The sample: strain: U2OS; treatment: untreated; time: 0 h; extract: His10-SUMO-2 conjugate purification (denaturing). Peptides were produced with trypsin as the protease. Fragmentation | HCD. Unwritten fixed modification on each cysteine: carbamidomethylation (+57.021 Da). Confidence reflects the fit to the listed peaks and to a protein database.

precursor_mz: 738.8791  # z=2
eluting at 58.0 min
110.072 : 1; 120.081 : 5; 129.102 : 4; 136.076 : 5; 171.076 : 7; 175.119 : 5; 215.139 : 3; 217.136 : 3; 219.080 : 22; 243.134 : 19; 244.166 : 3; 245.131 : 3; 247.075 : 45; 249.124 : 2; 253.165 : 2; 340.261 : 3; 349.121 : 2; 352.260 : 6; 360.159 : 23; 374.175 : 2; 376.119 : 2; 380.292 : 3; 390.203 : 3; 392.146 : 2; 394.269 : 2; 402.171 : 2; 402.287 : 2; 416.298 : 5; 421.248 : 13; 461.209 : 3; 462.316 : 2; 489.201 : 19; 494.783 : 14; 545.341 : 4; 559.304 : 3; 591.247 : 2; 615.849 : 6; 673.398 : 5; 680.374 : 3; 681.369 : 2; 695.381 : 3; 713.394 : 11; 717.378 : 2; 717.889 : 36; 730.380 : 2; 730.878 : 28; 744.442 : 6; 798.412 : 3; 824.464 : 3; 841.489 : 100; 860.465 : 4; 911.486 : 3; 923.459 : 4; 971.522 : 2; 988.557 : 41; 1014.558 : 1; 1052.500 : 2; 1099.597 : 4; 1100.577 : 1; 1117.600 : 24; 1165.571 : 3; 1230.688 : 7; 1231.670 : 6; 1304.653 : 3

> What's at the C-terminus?
Residue: lysine (K).

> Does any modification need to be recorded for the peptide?
No reportable modification.

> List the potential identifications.
DMLEFPAQELRK
Reliability: secure
Runners-up: none close

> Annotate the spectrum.
y7 (841.49); b2 (247.08); y8 (988.56); y9 (1117.60); b3 (360.16); a2 (219.08); b4 (489.20); int(LE) (243.13); y8(2+) (494.78); y7(2+) (421.25); y10 (1230.69); y10(2+) (615.85); y6 (744.44); immonium F (120.08); y3 (416.30); y5 (673.40); y1-18 (129.10); y4 (545.34); y9-18 (1099.60); y7-17 (824.46); a4 (461.21); int(ML) (245.13); y9(2+) (559.30); int(ML-28) (217.14); int(LEF) (390.20); int(PAQELR) (695.38); int(LE-28) (215.14); int(MLE) (374.18); y11(2+) (681.37); y8-17 (971.52); y9-17 (1100.58)